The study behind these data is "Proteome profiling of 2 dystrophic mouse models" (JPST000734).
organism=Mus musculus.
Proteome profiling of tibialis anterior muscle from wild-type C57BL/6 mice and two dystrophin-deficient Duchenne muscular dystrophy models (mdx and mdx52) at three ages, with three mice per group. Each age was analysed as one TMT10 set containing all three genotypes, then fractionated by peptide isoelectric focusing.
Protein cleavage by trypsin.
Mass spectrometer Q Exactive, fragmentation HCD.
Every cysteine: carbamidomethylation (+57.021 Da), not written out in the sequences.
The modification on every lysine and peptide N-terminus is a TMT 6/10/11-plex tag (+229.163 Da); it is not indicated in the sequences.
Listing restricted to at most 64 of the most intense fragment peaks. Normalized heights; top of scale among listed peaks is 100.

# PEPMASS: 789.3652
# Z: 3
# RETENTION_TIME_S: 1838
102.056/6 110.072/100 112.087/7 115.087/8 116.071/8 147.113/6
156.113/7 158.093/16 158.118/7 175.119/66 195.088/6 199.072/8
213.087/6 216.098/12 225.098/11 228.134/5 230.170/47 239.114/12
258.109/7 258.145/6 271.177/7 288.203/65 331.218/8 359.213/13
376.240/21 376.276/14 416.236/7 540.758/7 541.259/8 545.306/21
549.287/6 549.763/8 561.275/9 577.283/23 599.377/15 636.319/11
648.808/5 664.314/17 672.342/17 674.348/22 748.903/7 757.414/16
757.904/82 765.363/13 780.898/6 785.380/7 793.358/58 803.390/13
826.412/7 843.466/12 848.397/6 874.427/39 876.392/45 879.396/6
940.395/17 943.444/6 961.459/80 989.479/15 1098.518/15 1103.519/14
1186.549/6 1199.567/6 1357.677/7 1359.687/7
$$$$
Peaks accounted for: 175.12 is y1 +R | 288.20 is y2 +I | 545.31 is y4 +QE | 674.35 is y5 +E | 803.39 is y6 +E | 874.43 is y7 +A | 961.46 is y8 +S | 1098.52 is y9 +H | 549.76 is y9^2 | 1199.57 is y10 +T | 359.21 is b1 +E | 577.28 is b2 +W(diox) | 664.31 is b3 +S | 793.36 is b4 +E | 940.40 is b5 +M(ox) | 158.09 is y1-NH3 | 271.18 is y2-NH3 | 785.38 is y6-H2O | 943.44 is y8-H2O | 540.76 is y9-H2O^2 | 876.39 is b5-CH4SO | 989.48 is b6-CH4SO | 1103.52 is b7-CH4SO | 331.22 is a1 | 549.29 is a2 | 636.32 is a3 | 765.36 is a4 | 216.10 is int. NT | 225.10 is int. HS | 228.13 is int. IN | 239.11 is int. TH | 258.11 is int. EQ | 102.06 is imm E | 110.07 is imm H | 112.09 is imm R-NH3 | 230.17 is tag ion | 541.26 is y9-H2O^2 13C
Top candidate: EW(diox)SEM(ox)INTHSAEEQEIR (confidence 90%)
Chemical formula: C95[13C]4H153N26[15N]O38S
Calculated monoisotopic mass: 2365.0695 Da
Explained intensity: 73%
Bonds covered: 14 of 16
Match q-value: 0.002
Source protein: 1-phosphatidylinositol 4,5-bisphosphate phosphodiesterase (Plcb4, Q91UZ1)
Position in protein: 1023-1039
Species: Mus musculus
Measured neutral mass: 2365.074 Da
Residues whose order the peaks leave open: I6-N7, Q14-E15